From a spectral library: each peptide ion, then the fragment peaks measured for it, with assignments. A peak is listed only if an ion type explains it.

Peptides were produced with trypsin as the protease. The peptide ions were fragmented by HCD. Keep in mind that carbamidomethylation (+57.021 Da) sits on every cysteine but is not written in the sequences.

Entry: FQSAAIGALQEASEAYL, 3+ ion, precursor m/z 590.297
132.101 289 y1
136.075 999 Y immonium
159.075 39 int(SA)
183.075 31 int(EA-H2O)
199.071 115 int(SE-H2O)
201.086 46 int(EA)
207.113 56 int(AY-CO)
216.096 28 int(QS)
217.081 96 int(SE)
230.112 72 int(SAA)
235.106 36 int(AY)
240.096 49 int(QE-H2O)
242.148 133 int(LQ)
258.107 94 int(QE)
259.107 75 b2-NH3
270.107 92 int(EAS-H2O)
276.133 177 b2
288.117 117 int(EAS)
295.165 161 y2
311.134 41 int(QEA-H2O)
313.185 27 int(ALQ)
329.145 65 int(QEA)
343.195 31 int(SAAI)
345.150 34 b3-H2O
358.169 35 int(QSAA)
363.165 40 b3
416.190 28 b4-H2O
505.238 68 b5
600.311 45 b6-H2O
618.322 60 b6
675.346 45 b7
728.373 64 b8-H2O
746.382 89 b8
Probability: 0.99